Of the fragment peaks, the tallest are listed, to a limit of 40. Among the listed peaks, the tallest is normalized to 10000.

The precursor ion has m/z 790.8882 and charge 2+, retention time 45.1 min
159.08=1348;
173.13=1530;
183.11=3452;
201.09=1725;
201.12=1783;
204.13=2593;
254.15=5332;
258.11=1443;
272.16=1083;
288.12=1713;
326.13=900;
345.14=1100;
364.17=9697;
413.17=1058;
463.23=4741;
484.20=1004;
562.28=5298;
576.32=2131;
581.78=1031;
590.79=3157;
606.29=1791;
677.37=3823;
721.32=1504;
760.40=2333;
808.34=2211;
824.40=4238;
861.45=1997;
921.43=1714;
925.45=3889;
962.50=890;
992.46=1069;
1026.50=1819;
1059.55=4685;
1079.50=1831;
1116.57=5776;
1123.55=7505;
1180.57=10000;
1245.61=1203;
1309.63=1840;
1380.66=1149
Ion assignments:
  204.13 y2 +GK
  364.17 y3 +C(+57.02)
  463.23 y4 +V
  576.32 y5 +L
  677.37 y6 +T
  824.40 y7 +M(+15.99)
  925.45 y8 +T
  1026.50 y9 +T
  1123.55 y10 +P
  562.28 y10++
  1180.57 y11 +G
  590.79 y11++
  1380.66 y13 +AE
  201.12 b2 +LS
  272.16 b3 +A
  760.40 y7-CH4SO
  861.45 y8-CH4SO
  962.50 y9-CH4SO
  1059.55 y10-CH4SO
  1116.57 y11-CH4SO
  581.78 y11-H2O++
  1245.61 y12-CH4SO
  183.11 b2-H2O
  254.15 b3-H2O
  173.13 a2
  159.08 SA internal
  201.09 AE internal
  258.11 AEG internal
  288.12 SAE internal
  345.14 SAEG internal
Call: LSAEGPTTM(+15.99)TLVC(+57.02)GK 99%
Modifications: oxidation on M9 and carbamidomethylation on C13; Elemental formula: C65H113N17O24S2; Error: +2.1 ppm; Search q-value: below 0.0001; Residues whose order the peaks leave open: L1-S2, G14-K15

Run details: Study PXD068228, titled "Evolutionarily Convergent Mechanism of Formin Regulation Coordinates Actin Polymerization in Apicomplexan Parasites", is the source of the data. The material is from Toxoplasma gondii ME49. The sample: strain: ME49; extract: in-gel tryptic digest. The proteins underwent trypsin digestion. Mass spectrometer used: Orbitrap Eclipse.